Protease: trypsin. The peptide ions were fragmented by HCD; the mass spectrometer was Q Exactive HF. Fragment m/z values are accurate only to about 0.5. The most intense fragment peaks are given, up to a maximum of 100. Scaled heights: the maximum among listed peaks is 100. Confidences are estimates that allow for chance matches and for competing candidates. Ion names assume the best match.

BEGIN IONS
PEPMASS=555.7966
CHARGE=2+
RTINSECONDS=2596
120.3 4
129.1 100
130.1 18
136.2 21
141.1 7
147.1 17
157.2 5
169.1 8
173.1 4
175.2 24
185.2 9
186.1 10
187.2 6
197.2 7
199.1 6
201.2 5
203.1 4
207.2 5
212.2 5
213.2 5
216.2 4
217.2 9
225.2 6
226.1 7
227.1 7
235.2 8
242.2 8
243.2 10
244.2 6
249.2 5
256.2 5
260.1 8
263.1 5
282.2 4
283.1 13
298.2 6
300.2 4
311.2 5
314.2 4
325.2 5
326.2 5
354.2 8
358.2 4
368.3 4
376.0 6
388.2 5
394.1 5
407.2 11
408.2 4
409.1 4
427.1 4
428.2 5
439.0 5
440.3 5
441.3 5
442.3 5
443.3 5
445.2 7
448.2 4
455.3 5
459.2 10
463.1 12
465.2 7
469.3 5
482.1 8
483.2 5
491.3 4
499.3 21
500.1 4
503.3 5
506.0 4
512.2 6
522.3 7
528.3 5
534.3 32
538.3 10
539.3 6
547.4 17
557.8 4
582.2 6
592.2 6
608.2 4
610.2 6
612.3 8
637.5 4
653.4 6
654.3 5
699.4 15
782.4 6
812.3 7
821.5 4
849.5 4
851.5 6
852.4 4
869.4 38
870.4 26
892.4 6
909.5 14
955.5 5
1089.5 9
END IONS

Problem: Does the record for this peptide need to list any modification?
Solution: No modification to report.

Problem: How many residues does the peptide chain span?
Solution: The peptide is 9 residues long.

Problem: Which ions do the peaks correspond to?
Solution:
129.1	y(1)-H2O
869.4	y(7)
870.4	y(7) iso1
499.3	y(8)²⁺
147.1	y(1)
407.2	y(3)
243.2	y(2)-NH3
260.1	y(2)
522.3	y(4)
653.4	y(5)
782.4	y(6)
225.2	b(2)-NH3
311.2	b(3)-H2O
441.3	b(4)-NH3
440.3	b(4)-H2O

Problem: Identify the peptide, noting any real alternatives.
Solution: LKSEMDFLK
ID confidence: 99%

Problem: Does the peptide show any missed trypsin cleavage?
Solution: 1 in total, after K2.